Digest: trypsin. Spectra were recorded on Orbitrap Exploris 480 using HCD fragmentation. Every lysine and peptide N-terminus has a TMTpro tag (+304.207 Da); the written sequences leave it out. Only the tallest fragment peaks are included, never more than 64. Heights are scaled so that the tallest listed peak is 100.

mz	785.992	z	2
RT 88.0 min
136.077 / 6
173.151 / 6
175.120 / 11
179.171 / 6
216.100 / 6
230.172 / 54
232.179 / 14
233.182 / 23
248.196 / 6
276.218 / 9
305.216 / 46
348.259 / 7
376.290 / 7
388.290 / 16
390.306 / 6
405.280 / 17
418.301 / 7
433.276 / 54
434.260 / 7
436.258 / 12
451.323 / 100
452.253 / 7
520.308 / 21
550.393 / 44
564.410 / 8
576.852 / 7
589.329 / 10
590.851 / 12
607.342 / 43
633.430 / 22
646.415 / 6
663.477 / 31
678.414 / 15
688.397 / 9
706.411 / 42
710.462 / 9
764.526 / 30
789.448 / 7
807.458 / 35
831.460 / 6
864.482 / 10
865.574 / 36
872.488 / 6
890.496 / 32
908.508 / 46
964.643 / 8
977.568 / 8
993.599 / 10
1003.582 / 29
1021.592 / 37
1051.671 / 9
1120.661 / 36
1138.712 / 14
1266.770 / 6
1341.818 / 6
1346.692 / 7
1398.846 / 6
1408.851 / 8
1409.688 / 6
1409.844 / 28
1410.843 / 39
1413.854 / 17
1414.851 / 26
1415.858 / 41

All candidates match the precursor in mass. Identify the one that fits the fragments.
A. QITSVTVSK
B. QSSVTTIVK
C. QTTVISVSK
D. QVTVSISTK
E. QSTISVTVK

Pick B, QSSVTTIVK.

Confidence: 99%
Assigned peaks: 451.323 -> y1; 550.393 -> y2; 663.477 -> y3; 764.526 -> y4; 865.574 -> y5; 964.643 -> y6; 1051.671 -> y7; 1138.712 -> y8; 433.276 -> b1; 520.308 -> b2; 607.342 -> b3; 706.411 -> b4; 807.458 -> b5; 908.508 -> b6; 1021.592 -> b7; 1120.661 -> b8; 589.329 -> b3-H2O; 688.397 -> b4-H2O; 789.448 -> b5-H2O; 890.496 -> b6-H2O; 1003.582 -> b7-H2O; 405.280 -> a1; 678.414 -> a4; 993.599 -> a7; 305.216 -> whole tag